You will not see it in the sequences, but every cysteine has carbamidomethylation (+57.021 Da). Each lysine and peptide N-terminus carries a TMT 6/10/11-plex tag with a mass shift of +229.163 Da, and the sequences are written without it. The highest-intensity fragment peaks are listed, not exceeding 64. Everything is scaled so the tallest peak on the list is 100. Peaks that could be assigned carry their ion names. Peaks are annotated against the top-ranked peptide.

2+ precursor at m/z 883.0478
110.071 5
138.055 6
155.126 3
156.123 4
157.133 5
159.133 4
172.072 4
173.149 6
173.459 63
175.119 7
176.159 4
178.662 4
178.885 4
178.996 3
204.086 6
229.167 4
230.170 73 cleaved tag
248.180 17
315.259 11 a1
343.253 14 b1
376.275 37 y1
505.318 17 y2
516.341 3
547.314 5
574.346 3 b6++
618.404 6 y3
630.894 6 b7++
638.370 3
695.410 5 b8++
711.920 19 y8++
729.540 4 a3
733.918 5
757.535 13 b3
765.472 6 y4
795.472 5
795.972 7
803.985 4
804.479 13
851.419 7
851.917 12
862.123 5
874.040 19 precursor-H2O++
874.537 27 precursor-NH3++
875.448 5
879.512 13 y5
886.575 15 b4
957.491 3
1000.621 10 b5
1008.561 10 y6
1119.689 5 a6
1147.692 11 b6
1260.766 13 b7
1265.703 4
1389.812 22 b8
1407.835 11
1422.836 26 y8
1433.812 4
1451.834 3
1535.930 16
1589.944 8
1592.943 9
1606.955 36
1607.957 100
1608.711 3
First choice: IGKENFIEK - high
Elemental formula: C73[13C]12H140N15[15N]3O21; Cleavages seen: 7 of 8; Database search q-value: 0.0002; Protein match: General vesicular transport factor p115 (USO1, O60763); Residues the ladder does not order: G2-K3

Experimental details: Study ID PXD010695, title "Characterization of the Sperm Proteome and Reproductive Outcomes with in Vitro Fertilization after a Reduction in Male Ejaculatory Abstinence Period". Sample origin: Homo sapiens. Sample details: material: sperm from semen; clinical group: normal. The digest was prepared with trypsin. MS instrument: Orbitrap Fusion | fragmentation: HCD.